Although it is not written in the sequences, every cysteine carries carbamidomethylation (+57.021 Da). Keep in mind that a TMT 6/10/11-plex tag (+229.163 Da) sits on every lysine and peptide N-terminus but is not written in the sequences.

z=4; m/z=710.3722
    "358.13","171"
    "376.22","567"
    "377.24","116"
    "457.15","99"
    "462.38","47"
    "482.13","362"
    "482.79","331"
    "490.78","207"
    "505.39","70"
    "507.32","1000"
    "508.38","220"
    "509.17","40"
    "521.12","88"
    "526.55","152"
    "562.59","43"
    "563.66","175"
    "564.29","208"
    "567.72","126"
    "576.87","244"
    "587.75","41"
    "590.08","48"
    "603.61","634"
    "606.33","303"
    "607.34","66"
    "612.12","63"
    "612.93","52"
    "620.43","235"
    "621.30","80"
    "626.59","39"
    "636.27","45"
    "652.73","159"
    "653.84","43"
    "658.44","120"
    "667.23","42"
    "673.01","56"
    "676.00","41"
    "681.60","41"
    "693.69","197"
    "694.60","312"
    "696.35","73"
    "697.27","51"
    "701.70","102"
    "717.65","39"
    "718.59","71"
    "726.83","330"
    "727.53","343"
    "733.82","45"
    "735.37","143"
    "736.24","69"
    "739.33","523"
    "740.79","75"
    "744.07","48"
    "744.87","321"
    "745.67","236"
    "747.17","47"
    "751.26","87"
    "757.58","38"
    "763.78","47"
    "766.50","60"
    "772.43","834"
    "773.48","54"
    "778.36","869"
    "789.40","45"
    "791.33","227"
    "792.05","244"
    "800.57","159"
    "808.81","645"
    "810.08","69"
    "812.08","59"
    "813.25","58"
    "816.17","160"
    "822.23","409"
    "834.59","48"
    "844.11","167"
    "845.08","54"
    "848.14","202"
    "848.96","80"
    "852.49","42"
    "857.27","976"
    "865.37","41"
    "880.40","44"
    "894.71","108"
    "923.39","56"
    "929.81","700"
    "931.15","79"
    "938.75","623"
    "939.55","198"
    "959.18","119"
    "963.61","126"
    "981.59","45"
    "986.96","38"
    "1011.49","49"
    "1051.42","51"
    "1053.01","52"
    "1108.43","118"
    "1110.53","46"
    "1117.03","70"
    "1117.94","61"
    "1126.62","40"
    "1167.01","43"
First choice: FISGSMAGATAQTFIYPMEVMK
Assignment confidence: secure
Modified residues: only the fixed ones
Theoretical neutral mass: 2837.4572 Da
Error: +0.9 ppm
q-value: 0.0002
Fragment annotation: y2+ at 507.32, b15++ at 857.27, y14++ or b16-H2O++ at 929.81, y11++ at 808.81, b16++ at 938.75, y1+ at 376.22, b13++ at 726.83, y3+ at 606.33, y8++ at 620.43, b14-H2O++ at 791.33, y2+ iso1 at 508.38, b15-H2O++ at 848.14, y1-H2O+ at 358.13, y12++ at 844.11, b14++ at 800.57, y4+ at 735.37, y6+ at 963.61, y13++ at 894.71, y4+ iso1 at 736.24, y3+ iso1 at 607.34, b7+ at 923.39, b9+ at 1051.42, b6+ at 852.49, y7+ at 1126.62

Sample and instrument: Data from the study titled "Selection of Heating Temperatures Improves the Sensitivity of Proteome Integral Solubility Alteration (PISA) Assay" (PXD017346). Source species: Homo sapiens. The study evaluates how the choice of heating temperatures affects the sensitivity of the proteome integral solubility alteration (PISA) thermal shift assay. Human cell line lysate was treated with a ligand (here 10 mM NAD) or control, heated at selected temperatures (52 and 54 °C), and the soluble fractions were compared by TMT-based quantitative proteomics. Sample conditions: material: cell line lysate. The proteins were cleaved with trypsin. The instrument was Orbitrap Fusion, and the fragmentation method was CID. The fragment scans are low resolution (about ±0.5 m/z).